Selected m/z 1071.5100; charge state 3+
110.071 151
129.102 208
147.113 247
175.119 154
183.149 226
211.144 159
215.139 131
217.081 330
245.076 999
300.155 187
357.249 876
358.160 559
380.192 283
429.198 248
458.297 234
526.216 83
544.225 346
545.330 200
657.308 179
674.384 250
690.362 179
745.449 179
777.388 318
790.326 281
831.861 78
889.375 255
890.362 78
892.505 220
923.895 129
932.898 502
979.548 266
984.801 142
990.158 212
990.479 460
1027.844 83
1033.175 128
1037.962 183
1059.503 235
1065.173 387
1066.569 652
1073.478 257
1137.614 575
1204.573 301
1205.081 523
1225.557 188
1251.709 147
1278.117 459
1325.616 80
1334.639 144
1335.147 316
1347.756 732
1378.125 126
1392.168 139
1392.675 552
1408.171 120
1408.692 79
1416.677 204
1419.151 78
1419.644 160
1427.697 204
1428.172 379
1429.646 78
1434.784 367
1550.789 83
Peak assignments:
147.11 → y_1 +K
357.25 → y_3 +PL
458.30 → y_4 +T
545.33 → y_5 +S
745.45 → y_7 +SL
892.51 → y_8 +F
979.55 → y_9 +S
1066.57 → y_10 +S
1137.61 → y_11 +A
1347.76 → y_13 +PL
674.38 → y_13^2
1434.78 → y_14 +S
1335.15 → y_24^2
544.23 → b_4
1378.13 → b_24^2
129.10 → y_1-H2O
526.22 → b_4-H2O
1325.62 → b_23-H2O^2
1419.64 → b_25-H2O^2
300.16 → int LAD
358.16 → int DEL
429.20 → int DELA
Putative peptide: (carb)-ELEERDELADLFC(cam)DSPLASSFSLSTPLK (0.90)
Formula: C139H218N34O51S
Monoisotopic mass: 3211.5231 Da
Precursor mass error: -4.6 ppm
Explained intensity: 41%
Protein's organism: Homo sapiens
Residues whose order the peaks leave open: E1-E4, R5-D14, P16-L17, S22-L23, P26-L27

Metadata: Sample organism: Homo sapiens. Fragmentation method: HCD.